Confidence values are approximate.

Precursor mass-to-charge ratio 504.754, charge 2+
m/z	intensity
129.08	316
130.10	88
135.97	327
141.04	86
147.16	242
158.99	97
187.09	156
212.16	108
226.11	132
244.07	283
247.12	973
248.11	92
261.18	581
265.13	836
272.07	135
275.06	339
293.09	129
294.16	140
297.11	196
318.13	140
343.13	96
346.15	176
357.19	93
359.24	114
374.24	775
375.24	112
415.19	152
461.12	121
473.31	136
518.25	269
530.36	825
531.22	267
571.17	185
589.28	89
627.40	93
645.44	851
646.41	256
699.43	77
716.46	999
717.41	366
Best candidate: EYADGVLNK 0.99
Share of listed intensity explained: 72% | Taxon: Ruminiclostridium cellulolyticum | Order not shown by the fragments: E1-Y2
Peak labels:
147.16 → y(1)
261.18 → y(2)
374.24 → y(3)
473.31 → y(4)
530.36 → y(5)
645.44 → y(6)
716.46 → y(7)
293.09 → b(2)
129.08 → y(1)-H2O
357.19 → y(3)-NH3
627.40 → y(6)-H2O
699.43 → y(7)-NH3
275.06 → b(2)-H2O
346.15 → b(3)-H2O
461.12 → b(4)-H2O
518.25 → b(5)-H2O
265.13 → a(2)
135.97 → Imm-Y
375.24 → y(3) 13C
531.22 → y(5) 13C
646.41 → y(6) 13C
717.41 → y(7) 13C

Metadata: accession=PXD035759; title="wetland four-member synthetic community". Sample conditions: organism: Ruminiclostridium cellulolyticum + Desulfovibrio vulgaris + Methanospirillum hungatei + Methanosaeta concilii; strain: H10 + Hildenborough + JF-1 + GP6; material: cells (quad-culture cell pellet); medium: modified VM medium with 10 g/L cellulose. Digestion protease: trypsin. Fragmentation by HCD; spectra measured on LTQ Orbitrap Elite. Low-resolution MS/MS; allow 0.5 m/z on fragment masses.